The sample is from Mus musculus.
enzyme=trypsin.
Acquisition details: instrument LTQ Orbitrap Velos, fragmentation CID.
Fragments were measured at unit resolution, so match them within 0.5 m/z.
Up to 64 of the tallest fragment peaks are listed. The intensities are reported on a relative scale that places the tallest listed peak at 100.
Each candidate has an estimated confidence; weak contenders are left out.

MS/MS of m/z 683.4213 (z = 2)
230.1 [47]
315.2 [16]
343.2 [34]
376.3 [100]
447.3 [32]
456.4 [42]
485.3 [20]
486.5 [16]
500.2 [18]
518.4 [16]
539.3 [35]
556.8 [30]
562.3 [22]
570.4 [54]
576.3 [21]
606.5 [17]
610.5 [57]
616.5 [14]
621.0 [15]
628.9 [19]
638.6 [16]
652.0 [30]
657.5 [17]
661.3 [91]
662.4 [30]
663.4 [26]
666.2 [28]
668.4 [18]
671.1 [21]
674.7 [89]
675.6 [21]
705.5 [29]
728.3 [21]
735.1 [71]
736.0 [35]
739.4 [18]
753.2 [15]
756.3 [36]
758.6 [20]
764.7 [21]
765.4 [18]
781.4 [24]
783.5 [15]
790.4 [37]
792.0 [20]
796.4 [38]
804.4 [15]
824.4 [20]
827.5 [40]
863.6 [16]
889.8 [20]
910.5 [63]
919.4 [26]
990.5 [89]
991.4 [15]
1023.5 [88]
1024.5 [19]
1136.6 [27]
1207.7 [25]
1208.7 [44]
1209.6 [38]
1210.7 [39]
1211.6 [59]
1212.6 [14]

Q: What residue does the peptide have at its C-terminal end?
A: Lysine, i.e. K.

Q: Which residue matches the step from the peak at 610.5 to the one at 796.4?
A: Measured gap 185.9 versus residue mass 186.1: a match to tryptophan (W).

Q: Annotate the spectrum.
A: 376.3 [y_1]; 539.3 [y_2]; 610.5 [y_3]; 796.4 [y_4]; 910.5 [y_5]; 1023.5 [y_6]; 343.2 [b_1]; 456.4 [b_2]; 570.4 [b_3]; 756.3 [b_4]; 827.5 [b_5]; 990.5 [b_6]; 739.4 [b_4-NH3]; 315.2 [a_1]; 674.7 [prec-H2O^2]; 991.4 [b_6 13C]; 1024.5 [y_6 13C]

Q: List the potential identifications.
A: (tmt)-LLNWAYK(tmt) (prob. 99%)

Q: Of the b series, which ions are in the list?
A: b1, b2, b3, b4, b5 and b6.